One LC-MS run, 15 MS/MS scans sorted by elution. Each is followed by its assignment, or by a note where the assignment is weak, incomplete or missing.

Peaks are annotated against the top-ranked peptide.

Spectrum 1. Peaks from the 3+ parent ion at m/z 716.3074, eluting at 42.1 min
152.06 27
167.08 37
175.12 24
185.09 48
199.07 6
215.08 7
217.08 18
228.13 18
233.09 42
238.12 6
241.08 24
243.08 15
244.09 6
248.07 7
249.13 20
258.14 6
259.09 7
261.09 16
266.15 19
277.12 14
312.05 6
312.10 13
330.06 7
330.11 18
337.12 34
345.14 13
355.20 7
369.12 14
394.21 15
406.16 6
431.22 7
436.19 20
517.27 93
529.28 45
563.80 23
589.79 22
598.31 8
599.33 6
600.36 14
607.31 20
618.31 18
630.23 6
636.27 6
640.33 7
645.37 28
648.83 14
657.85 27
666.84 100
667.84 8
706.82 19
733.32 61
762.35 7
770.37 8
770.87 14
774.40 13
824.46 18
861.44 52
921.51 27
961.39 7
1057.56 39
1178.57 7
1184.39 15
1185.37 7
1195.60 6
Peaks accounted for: 175.12: y1+; 517.27: y5+; 645.37: y6+; 774.40: y7+; 861.44: y8+; 431.22: y8++; 1057.56: y10+; 529.28: y10++; 706.82: y13++; 261.09: b2+; 563.80: y11-H3PO4++; 607.31: y12-H3PO4++; 243.08: b2-H2O+; 330.11: b3-H2O+; 233.09: a2+; 345.14: NET internal; 355.20: EKP internal
Leading candidate: EMSGSNETSS(+79.97)PVSEKPSASR
Match confidence: 85%
Calculated monoisotopic mass: 2145.8886 Da; Order not fixed by the main ion series: E1-M2, S3-E7, T8-S10, P11-V12, P16-S19

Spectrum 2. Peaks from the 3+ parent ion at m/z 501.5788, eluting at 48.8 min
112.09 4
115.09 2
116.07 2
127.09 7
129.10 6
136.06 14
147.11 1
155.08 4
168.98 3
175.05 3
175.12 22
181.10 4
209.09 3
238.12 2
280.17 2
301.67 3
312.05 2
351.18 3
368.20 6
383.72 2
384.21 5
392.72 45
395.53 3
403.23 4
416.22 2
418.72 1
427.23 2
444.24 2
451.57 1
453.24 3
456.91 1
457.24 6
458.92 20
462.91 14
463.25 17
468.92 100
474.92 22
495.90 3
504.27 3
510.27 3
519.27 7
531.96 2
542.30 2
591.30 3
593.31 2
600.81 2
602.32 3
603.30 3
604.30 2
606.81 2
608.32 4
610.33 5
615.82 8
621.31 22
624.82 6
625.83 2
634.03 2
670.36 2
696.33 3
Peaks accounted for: 175.12: y1+; 403.23: y3+; 280.17: y4++; 392.72: y6++; 155.08: b2+; 368.20: b4+; 542.30: y4-NH3+; 670.36: y5-NH3+; 383.72: y6-H2O++; 384.21: y6-NH3++; 427.23: y7-H3PO4++; 519.27: y9-H3PO4++; 625.83: y11-H3PO4++; 351.18: b4-NH3+; 621.31: b7-H3PO4+; 615.82: b12-H3PO4++; 127.09: a2+; 468.92: p-H3PO4+++; 495.90: p-NH3+++; 610.33: PQRLD internal; 112.09: imm. R-NH3
Leading candidate: GPGRPSS(+79.97)PQRLDR
Match confidence: 95%
Calculated monoisotopic mass: 1501.7151 Da; Order not fixed by the main ion series: G1-P2, G3-R4, P5-S7, P8-Q9, L11-D12

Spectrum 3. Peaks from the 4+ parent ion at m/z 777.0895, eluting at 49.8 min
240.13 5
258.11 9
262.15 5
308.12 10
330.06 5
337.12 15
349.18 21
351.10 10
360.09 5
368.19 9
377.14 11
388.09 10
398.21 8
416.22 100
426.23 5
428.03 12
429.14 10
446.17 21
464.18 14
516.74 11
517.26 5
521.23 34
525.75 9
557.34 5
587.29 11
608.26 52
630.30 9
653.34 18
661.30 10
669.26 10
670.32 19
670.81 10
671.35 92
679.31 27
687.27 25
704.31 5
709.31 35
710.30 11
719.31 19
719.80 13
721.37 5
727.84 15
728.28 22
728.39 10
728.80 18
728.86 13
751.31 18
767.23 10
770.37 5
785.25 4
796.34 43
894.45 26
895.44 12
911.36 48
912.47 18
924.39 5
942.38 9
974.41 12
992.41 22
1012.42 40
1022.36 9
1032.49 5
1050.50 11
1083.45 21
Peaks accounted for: 262.15: y2+; 349.18: y3+; 521.23: y5+; 608.26: y6+; 709.31: y7+; 796.34: y8+; 911.36: y9+; 1012.42: y10+; 1083.45: y11+; 258.11: b2+; 368.19: b3-H2O+; 426.23: EKPA internal
Leading candidate: QEKPAEKPAET(+79.97)PVATS(+79.97)PTATDSTSGDSSR
Match confidence: 55%
Also possible: QEKPAEKPAETPVAT(+79.97)S(+79.97)PTATDSTSGDSSR (confidence 15%); QEKPAEKPAET(+79.97)PVAT(+79.97)SPTATDSTSGDSSR (confidence 10%)
The peaks do not settle the modification site.

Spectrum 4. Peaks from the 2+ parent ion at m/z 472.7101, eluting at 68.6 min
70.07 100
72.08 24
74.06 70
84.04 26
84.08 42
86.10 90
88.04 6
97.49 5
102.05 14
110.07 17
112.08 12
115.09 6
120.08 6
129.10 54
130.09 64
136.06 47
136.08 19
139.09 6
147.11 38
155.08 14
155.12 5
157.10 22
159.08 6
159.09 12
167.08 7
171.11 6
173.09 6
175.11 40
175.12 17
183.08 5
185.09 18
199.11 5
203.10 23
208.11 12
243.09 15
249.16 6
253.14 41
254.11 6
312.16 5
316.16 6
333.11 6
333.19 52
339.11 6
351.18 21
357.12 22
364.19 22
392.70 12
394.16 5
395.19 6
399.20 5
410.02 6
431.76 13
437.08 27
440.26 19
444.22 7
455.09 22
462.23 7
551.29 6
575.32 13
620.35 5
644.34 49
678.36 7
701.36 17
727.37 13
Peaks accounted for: 147.11: y1+; 333.19: y2+; 462.23: y3+; 575.32: y4+; 203.10: b2+; 129.10: y1-H2O+; 130.09: y1-NH3+; 316.16: y2-NH3+; 444.22: y3-H2O+; 644.34: y5-H3PO4+; 185.09: b2-H2O+; 74.06: a1+; 175.11: a2+; 84.04: imm. E-H2O; 84.08: imm. K-NH3; 86.10: imm. L/I; 102.05: imm. E; 159.09: imm. W
Leading candidate: TTS(+79.97)LEWK
Match confidence: 95%
Calculated monoisotopic mass: 943.4052 Da; Order not fixed by the main ion series: none

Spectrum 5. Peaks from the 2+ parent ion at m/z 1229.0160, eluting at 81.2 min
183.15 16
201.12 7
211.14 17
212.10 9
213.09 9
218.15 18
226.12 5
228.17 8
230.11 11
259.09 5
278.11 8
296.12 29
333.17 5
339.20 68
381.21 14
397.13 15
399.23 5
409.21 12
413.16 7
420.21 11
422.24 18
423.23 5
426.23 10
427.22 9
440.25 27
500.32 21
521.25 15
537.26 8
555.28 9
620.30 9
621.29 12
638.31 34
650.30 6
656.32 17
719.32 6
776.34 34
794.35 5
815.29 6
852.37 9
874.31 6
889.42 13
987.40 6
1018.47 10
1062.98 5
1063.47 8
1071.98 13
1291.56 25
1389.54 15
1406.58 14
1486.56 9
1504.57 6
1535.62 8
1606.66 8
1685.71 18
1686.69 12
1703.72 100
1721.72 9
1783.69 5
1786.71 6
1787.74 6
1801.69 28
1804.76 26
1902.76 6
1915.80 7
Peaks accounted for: 218.15: y2+; 333.17: y3+; 420.21: y4+; 521.25: y5+; 650.30: y6+; 874.31: y8+; 987.40: y9+; 1389.54: y13+; 1504.57: y14+; 1801.69: y17+; 1902.76: y18+; 427.22: b4+; 555.28: b5+; 656.32: b6+; 201.12: y2-NH3+; 719.32: y7-H3PO4+; 776.34: y8-H3PO4+; 889.42: y9-H3PO4+; 1018.47: y10-H3PO4+; 1291.56: y13-H3PO4+; 1406.58: y14-H3PO4+; 1486.56: y14-H2O+; 1535.62: y15-H3PO4+; 1606.66: y16-H3PO4+; 1703.72: y17-H3PO4+; 1783.69: y17-H2O+; 852.37: y17-H3PO4++; 1804.76: y18-H3PO4+; 1071.98: y21-H3PO4++; 296.12: b3-H2O+; 409.21: b4-H2O+; 537.26: b5-H2O+; 638.31: b6-H2O+; 399.23: a4+; 183.15: PL-CO internal; 211.14: PL internal; 212.10: QT-H2O internal; 230.11: QT internal; 259.09: EE internal; 339.20: PLQ internal; 413.16: PAED internal; 426.23: SPLQ internal; 440.25: PLQT internal
Leading candidate: ESPLQTPAEDGSEELGS(+79.97)ETSDAK
Match confidence: 99%
Calculated monoisotopic mass: 2456.0116 Da; Order not fixed by the main ion series: E1-L4, P7-E9, G11-E14, G16-S17, A22-K23

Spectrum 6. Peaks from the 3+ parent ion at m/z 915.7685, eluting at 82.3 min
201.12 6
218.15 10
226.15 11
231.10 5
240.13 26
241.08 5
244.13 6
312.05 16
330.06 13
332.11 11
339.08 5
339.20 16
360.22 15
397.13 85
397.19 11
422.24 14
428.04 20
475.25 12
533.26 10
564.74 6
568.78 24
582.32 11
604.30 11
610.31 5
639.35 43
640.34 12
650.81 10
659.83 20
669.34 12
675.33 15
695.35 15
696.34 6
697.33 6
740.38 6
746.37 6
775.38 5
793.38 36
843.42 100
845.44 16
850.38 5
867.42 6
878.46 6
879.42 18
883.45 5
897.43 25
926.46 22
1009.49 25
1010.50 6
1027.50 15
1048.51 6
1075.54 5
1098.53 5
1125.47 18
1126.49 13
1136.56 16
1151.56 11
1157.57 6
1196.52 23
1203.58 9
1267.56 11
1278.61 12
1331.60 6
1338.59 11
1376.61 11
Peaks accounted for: 218.15: y2+; 360.22: y4+; 475.25: y5+; 604.30: y6+; 675.33: y7+; 746.37: y8+; 843.42: y9+; 1125.47: y11+; 1196.52: y12+; 1267.56: y13+; 1338.59: y14+; 897.43: b8+; 533.26: b10++; 1136.56: b11+; 568.78: b11++; 201.12: y2-NH3+; 926.46: y10-H3PO4+; 1027.50: y11-H3PO4+; 1098.53: y12-H3PO4+; 867.42: y19-H2O++; 241.08: b2-H2O+; 879.42: b8-H2O+; 1048.51: b10-NH3+; 659.83: b13-H2O++; 695.35: b14-H2O++; 231.10: a2+; 226.15: PK internal; 240.13: PAA internal; 244.13: TAA internal; 339.20: VPAA internal; 639.35: PKQADV internal
Leading candidate: EEPKQADVPAAVTAAAATT(+79.97)PAAEDAAAK
Match confidence: 95%
Calculated monoisotopic mass: 2744.2906 Da; Order not fixed by the main ion series: E1-V8, P9-A10, V12-A14, T18-T19, A27-K28

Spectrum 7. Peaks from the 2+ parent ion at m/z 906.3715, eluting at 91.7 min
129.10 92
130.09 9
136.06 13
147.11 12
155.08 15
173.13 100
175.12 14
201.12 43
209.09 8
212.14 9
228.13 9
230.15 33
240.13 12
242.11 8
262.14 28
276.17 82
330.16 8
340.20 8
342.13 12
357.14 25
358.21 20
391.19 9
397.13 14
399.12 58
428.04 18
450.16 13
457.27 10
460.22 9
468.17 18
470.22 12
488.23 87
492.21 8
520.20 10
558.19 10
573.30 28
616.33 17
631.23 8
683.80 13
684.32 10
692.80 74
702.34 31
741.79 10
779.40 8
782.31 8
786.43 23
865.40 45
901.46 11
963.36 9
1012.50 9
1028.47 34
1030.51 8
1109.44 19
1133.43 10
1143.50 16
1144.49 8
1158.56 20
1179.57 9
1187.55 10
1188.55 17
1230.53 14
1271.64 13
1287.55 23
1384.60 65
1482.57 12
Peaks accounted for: 175.12: y1+; 276.17: y2+; 391.19: y3+; 558.19: y4+; 1482.57: y12+; 741.79: y12++; 201.12: b2+; 330.16: b3+; 460.22: y4-H3PO4+; 573.30: y5-H3PO4+; 702.34: y6-H3PO4+; 782.31: y6-H2O+; 865.40: y7-H3PO4+; 1028.47: y8-H3PO4+; 1143.50: y9-H3PO4+; 1230.53: y10-H3PO4+; 1287.55: y11-H3PO4+; 1384.60: y12-H3PO4+; 692.80: y12-H3PO4++; 173.13: a2+; 155.08: PG internal; 242.11: PGS internal; 357.14: PGSD internal; 520.20: PGSDY internal
Leading candidate: SIEPGSDYYELS(+79.97)DTR
Match confidence: 99%
Calculated monoisotopic mass: 1810.7299 Da; Order not fixed by the main ion series: S1-I2, P4-L11

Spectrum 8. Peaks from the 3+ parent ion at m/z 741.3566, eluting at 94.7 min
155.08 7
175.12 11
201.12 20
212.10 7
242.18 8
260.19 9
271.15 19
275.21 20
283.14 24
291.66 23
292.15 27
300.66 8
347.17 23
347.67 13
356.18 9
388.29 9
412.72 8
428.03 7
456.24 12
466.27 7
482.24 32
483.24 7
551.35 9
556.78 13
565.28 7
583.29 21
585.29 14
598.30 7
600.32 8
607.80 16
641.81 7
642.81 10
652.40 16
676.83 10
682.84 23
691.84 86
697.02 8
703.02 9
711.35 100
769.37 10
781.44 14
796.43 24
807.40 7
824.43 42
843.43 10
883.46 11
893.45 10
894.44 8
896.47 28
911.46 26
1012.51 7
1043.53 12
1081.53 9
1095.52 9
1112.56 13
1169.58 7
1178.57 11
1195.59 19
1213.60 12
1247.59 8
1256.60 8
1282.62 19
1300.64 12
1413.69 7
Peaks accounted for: 275.21: y2+; 388.29: y3+; 551.35: y4+; 652.40: y5+; 781.44: y6+; 896.47: y7+; 1043.53: y8+; 271.15: b2+; 482.24: b4+; 583.29: b5+; 292.15: b5++; 711.35: b6+; 356.18: b6++; 824.43: b7+; 412.72: b7++; 911.46: b8+; 456.24: b8++; 1012.51: b9+; 1112.56: y9-H3PO4+; 556.78: y9-H3PO4++; 1213.60: y10-H3PO4+; 1300.64: y11-H3PO4+; 565.28: b5-H2O+; 283.14: b5-H2O++; 347.17: b6-H2O++; 347.67: b6-NH3++; 893.45: b8-H2O+; 894.44: b8-NH3+; 1081.53: b10-H3PO4+; 796.43: a7+; 883.46: a8+; 201.12: LS internal; 212.10: NP internal; 242.18: IK internal
Leading candidate: RNPNTQLSTS(+79.97)FDETYIKK
Match confidence: 99%
Calculated monoisotopic mass: 2221.0416 Da; Order not fixed by the main ion series: R1-N2, P3-N4

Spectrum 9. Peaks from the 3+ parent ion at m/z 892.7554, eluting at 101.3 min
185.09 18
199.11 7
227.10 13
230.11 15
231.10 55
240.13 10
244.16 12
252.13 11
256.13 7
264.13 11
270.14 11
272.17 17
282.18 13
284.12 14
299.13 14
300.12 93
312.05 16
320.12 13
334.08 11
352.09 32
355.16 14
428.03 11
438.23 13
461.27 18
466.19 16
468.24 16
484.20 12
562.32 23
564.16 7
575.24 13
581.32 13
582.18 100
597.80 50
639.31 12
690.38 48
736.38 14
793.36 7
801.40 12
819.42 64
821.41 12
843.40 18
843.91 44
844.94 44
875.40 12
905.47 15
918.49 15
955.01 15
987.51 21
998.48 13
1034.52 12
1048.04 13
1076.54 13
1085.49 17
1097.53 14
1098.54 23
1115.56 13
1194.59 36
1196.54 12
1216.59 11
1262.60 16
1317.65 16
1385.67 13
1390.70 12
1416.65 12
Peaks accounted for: 461.27: y5+; 562.32: y6+; 690.38: y8+; 819.42: y9+; 918.49: y10+; 1085.49: y11+; 801.40: y9-H2O+; 987.51: y11-H3PO4+; 1317.65: y14-H3PO4+; 575.24: b6-NH3+; 230.11: GAT internal
Leading candidate: NGFSSVQATQLQTTQS(+79.97)VEGATGSAVK
Match confidence: 90%
Calculated monoisotopic mass: 2675.2440 Da; Order not fixed by the main ion series: N1-Q15, G19-A20, G22-K26

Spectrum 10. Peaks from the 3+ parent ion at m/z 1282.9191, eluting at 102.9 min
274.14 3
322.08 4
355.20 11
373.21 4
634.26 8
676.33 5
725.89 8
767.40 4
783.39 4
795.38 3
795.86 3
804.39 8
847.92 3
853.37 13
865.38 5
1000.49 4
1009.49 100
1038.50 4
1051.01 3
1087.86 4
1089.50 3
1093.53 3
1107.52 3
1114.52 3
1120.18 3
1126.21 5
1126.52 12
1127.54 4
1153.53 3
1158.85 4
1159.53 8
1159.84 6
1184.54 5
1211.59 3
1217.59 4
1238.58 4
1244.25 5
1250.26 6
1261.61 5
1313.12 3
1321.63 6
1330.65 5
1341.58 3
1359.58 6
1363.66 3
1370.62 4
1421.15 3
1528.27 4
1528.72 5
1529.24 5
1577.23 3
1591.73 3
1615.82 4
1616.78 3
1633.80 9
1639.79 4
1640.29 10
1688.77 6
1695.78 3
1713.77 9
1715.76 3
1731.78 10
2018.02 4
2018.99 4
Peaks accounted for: 676.33: y6+; 725.89: y12++; 783.39: y13++; 847.92: y14++; 2018.02: y17+; 1009.49: y17++; 1370.62: y23++; 1421.15: y24++; 1528.72: y26++; 1577.23: y27++; 274.14: b3+; 373.21: b4+; 1107.52: b11+; 1000.49: y9-H2O+; 1051.01: y18-H3PO4++; 1184.54: y20-NH3++; 1321.63: y23-H3PO4++; 1528.27: y27-H3PO4++; 1640.29: y29-H3PO4++; 1688.77: y30-H3PO4++; 355.20: b4-H2O+; 1089.50: b11-H2O+; 1731.78: b17-H3PO4+; 1250.26: p-H3PO4+++; 322.08: PGS(+79.97) internal; 634.26: PGS(+79.97)PSK internal
Leading candidate: ATTVPGS(+79.97)PSKTPEEVST(+79.97)PPEEDRLYLQTPTSSER
Match confidence: 80%

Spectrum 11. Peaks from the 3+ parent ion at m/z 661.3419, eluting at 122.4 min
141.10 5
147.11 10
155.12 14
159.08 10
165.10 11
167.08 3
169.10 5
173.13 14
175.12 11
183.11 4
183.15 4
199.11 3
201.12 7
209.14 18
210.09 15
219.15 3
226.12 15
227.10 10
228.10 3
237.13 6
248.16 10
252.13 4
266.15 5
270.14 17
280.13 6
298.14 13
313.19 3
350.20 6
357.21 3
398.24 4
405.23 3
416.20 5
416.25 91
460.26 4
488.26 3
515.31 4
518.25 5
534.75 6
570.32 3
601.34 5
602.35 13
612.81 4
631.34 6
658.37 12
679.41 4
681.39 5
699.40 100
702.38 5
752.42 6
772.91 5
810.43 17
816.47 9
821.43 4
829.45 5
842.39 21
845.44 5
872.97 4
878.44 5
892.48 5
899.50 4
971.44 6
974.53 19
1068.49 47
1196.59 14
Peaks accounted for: 147.11: y1+; 248.16: y2+; 416.25: y4+; 515.31: y5+; 602.35: y6+; 699.40: y7+; 350.20: y7++; 974.53: y9+; 601.34: y11++; 658.37: y12++; 159.08: b2+; 398.24: y4-H2O+; 681.39: y7-H2O+; 810.43: y8-NH3+; 228.10: b3-H3PO4+; 141.10: PA-CO internal; 169.10: PA internal; 226.12: QP internal; 252.13: PAT-H2O internal; 270.14: PAT internal
Leading candidate: ASS(+79.97)LDLNKVFQPSVPATK
Match confidence: 85%
Also possible: AS(+79.97)SLDLNKVFQPSVPATK (confidence 5%)
The peaks do not settle the modification site.
Calculated monoisotopic mass: 1980.9922 Da; Order not fixed by the main ion series: A1-S2, S3-L6, K8-V9, F10-Q11, P15-A16

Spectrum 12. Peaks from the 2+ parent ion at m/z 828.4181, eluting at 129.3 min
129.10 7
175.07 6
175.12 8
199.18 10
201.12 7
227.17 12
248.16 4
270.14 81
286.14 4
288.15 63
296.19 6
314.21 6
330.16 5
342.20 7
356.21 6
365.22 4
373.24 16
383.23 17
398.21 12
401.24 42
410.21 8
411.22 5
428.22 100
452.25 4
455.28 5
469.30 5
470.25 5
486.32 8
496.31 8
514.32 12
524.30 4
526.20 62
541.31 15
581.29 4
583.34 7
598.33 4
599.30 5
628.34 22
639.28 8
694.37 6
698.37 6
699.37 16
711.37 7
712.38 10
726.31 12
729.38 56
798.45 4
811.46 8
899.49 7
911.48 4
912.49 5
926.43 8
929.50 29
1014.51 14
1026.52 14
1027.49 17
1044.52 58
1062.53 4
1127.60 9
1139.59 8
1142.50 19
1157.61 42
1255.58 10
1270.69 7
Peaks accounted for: 175.12: y1+; 526.20: y4+; 639.28: y5+; 726.31: y6+; 926.43: y8+; 1142.50: y10+; 1255.58: y11+; 175.07: b2+; 288.15: b3+; 401.24: b4+; 514.32: b5+; 428.22: y4-H3PO4+; 541.31: y5-H3PO4+; 628.34: y6-H3PO4+; 729.38: y7-H3PO4+; 929.50: y9-H3PO4+; 1044.52: y10-H3PO4+; 1157.61: y11-H3PO4+; 1270.69: y12-H3PO4+; 270.14: b3-H2O+; 383.23: b4-H2O+; 496.31: b5-H2O+; 712.38: b7-H2O+; 811.46: b8-H2O+; 912.49: b9-H2O+; 373.24: a4+; 486.32: a5+; 199.18: LL-CO internal; 201.12: SL internal; 227.17: LL internal; 296.19: SLL-H2O internal; 314.21: SLL internal; 330.16: LDT internal; 342.20: LLD internal; 455.28: LLLD internal
Leading candidate: SSLLLDTVTSIPSS(+79.97)R
Match confidence: 65%
Also possible: SSLLLDTVTSIPS(+79.97)SR (confidence 35%)
The peaks do not settle the modification site.

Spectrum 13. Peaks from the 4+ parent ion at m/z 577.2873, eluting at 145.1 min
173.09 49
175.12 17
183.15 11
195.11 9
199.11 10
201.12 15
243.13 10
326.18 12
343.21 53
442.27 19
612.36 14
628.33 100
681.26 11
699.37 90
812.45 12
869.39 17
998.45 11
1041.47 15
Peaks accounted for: 175.12: y1+; 343.21: y3+; 442.27: y4+; 699.37: y7+; 173.09: b2+; 326.18: y3-NH3+; 1041.47: b12-H3PO4+; 199.11: PT internal; 243.13: EL internal
Leading candidate: TALPTSGSS(+79.97)AGELELLAGEVPAR
Match confidence: 25%
Also possible: TALPTSGS(+79.97)SAGELELLAGEVPAR (confidence 25%); TALPTS(+79.97)GSSAGELELLAGEVPAR (confidence 25%); TALPT(+79.97)SGSSAGELELLAGEVPAR (confidence 15%)
The peaks do not settle the modification site.

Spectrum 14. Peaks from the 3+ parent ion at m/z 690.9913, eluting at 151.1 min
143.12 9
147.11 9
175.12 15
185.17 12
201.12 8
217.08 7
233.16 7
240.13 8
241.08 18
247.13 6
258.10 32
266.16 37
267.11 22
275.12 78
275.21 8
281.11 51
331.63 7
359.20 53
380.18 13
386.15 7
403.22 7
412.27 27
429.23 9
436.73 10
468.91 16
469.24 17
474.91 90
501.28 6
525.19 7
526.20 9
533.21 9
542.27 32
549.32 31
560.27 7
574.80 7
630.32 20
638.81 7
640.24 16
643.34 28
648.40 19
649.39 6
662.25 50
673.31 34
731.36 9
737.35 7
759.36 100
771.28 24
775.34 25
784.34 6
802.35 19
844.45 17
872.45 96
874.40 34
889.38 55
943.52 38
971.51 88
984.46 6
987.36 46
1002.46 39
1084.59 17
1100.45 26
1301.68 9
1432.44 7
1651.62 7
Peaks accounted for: 175.12: y1+; 359.20: y3+; 526.20: y4+; 640.24: y5+; 771.28: y6+; 386.15: y6++; 987.36: y8+; 1100.45: y9+; 501.28: b5+; 630.32: b6+; 759.36: b7+; 380.18: b7++; 872.45: b8+; 436.73: b8++; 971.51: b9+; 1084.59: b10+; 542.27: y5-H3PO4+; 673.31: y6-H3PO4+; 802.35: y7-H3PO4+; 889.38: y8-H3PO4+; 1002.46: y9-H3PO4+; 844.45: a8+; 943.52: a9+; 201.12: LS internal; 217.08: SE internal
Leading candidate: SRSGLEELVLSEMNS(+79.97)PSR
Match confidence: 98%
Calculated monoisotopic mass: 2069.9453 Da; Order not fixed by the main ion series: S1-L5, S11-E12, P16-S17

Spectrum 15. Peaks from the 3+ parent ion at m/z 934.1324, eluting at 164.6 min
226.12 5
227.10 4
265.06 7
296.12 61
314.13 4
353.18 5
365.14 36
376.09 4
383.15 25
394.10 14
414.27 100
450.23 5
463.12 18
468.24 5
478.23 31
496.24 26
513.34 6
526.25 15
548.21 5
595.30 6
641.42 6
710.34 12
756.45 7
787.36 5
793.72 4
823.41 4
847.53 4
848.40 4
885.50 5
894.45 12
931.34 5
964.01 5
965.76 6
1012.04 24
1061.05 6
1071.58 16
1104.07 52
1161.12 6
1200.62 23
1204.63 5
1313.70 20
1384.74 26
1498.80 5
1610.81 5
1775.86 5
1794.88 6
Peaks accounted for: 414.27: y4+; 513.34: y5+; 641.42: y6+; 756.45: y7+; 885.50: y8+; 1071.58: y9+; 1200.62: y10+; 1313.70: y11+; 1384.74: y12+; 1012.04: y18++; 1104.07: y20++; 265.06: b2+; 394.10: b3+; 296.12: b3-H3PO4+; 376.09: b3-H2O+; 383.15: b4-H3PO4+; 463.12: b4-H2O+; 496.24: b5-H3PO4+; 848.40: b9-H3PO4+; 227.10: PE internal; 314.13: PES internal; 353.18: PSPA internal; 526.25: PALED internal; 595.30: PSPALE internal
Leading candidate: S(+79.97)PESLPSPALEDIAIEWEDKVPGLK
Match confidence: 98%
Calculated monoisotopic mass: 2799.3620 Da; Order not fixed by the main ion series: S1-P2, S4-L5, P6-S7, P8-I13, P22-K25

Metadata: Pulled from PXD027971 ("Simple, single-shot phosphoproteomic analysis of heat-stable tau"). The study covers Macaca mulatta and Rattus norvegicus. The sample: material: dorsolateral prefrontal cortex; time: 25.3 years of age; age group: aged; extract: heat-stable fraction, TiO2 phosphopeptide enrichment. The proteins underwent trypsin digestion. Measurements were performed with Q Exactive as the instrument.